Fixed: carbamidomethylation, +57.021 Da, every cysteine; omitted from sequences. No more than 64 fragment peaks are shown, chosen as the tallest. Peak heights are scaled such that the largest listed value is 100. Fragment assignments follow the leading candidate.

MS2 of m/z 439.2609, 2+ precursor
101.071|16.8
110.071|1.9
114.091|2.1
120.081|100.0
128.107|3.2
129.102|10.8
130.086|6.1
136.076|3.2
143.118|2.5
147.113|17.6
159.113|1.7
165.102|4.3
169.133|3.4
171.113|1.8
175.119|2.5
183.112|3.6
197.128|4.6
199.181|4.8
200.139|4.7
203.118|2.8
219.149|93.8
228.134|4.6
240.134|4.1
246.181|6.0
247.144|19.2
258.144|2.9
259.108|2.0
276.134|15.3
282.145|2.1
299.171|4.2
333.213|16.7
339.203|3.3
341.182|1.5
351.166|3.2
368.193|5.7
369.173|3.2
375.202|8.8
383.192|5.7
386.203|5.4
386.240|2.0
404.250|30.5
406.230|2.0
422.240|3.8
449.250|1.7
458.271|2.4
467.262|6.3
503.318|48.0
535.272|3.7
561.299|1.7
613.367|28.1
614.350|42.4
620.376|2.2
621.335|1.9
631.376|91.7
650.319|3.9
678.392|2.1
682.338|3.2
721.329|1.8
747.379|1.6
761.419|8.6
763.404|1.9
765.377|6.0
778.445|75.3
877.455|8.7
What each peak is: 147.11 y1+ +K | 246.18 y2+ +V | 333.21 y3+ +S | 404.25 y4+ +A | 503.32 y5+ +V | 631.38 y6+ +Q | 778.45 y7+ +F | 247.14 b2+ +VF | 375.20 b3+ +Q | 129.10 y1-H2O+ | 130.09 y1-NH3+ | 386.24 y4-H2O+ | 613.37 y6-H2O+ | 614.35 y6-NH3+ | 761.42 y7-NH3+ | 219.15 a2+ | 143.12 internal VA-CO | 171.11 internal VA | 200.14 internal QV-CO | 228.13 internal QV | 240.13 internal VAS-H2O | 258.14 internal VAS | 276.13 internal FQ | 299.17 internal QVA | 386.20 internal QVAS | 101.07 Imm-Q | 120.08 Imm-F
Likeliest peptide: VFQVASVK (almost certain)
Mods: none
Chemical formula: C41H68N10O11
Monoisotopic mass: 876.5069 Da
Precursor error: +0.4 ppm
Order taken from the database: none

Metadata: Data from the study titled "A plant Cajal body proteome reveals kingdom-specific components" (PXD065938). Taxon: Nicotiana benthamiana. Sample conditions: material: leaf nuclear fractions and isolated Cajal bodies; extract: fluorescence-activated sorted nuclei and particles, crosslink reversed; method: label-free, Orbitrap Exploris 480, top20 HCD; pooled peak list. Proteins were digested with trypsin. Note that fragments of known charge are reported as if singly charged.